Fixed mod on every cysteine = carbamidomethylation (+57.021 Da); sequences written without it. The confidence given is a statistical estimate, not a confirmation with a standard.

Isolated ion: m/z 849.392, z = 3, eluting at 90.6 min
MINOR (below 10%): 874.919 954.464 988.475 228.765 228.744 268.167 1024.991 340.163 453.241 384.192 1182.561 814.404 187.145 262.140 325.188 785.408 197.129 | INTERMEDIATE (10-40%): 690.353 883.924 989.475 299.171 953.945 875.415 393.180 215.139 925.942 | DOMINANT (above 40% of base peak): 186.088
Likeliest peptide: GQIT[Phospho]AAGTPTGTLN[Deamidated]GHGPGSPSIMDK
Confidence in the match: 70%
Close rivals: GQITAAGT[Phospho]PTGTLNGHGPGSPSIMDK selected as M+1, probability 10%
Ion assignments, taking the likeliest candidate: b_2 at 186.09, int. TL-CO at 187.15, int. TL-H2O at 197.13, int. TL at 215.14, y_2 at 262.14, b_3 at 299.17, y_3 at 393.18, b_5-H3PO4 at 453.24, y_6 at 690.35, y_18-H2O++ at 874.92, y_18-NH3++ at 875.42, y_18++ at 883.92, y_19-NH3++ at 925.94, y_20-H2O++ at 953.95, y_10 at 988.48, y_21-H2O++ at 989.48, y_22-H2O++ at 1024.99, y_12 at 1182.56

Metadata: Material from Caenorhabditis elegans was analysed. Proteins were subjected to digestion with trypsin. Which instrument and fragmentation? Q Exactive HF and HCD.